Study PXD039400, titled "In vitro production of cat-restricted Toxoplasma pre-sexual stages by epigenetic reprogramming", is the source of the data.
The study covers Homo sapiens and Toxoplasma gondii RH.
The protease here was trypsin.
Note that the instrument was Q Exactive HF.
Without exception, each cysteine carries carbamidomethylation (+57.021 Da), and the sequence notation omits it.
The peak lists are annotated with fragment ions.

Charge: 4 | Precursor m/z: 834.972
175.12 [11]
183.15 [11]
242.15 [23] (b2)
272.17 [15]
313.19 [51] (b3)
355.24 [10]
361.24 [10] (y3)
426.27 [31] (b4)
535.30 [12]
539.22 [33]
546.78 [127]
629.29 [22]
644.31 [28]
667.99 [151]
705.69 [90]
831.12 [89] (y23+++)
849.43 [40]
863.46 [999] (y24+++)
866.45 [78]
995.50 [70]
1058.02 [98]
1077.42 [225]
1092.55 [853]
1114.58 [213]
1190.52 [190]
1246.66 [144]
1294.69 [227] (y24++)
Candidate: LQALLPLPPFATDGESARPLPVHEEALLLTK
Probability correct: 0.60
Also possible: another sequence or form (confidence 0.40)
Precursor neutral mass: 3335.859 Da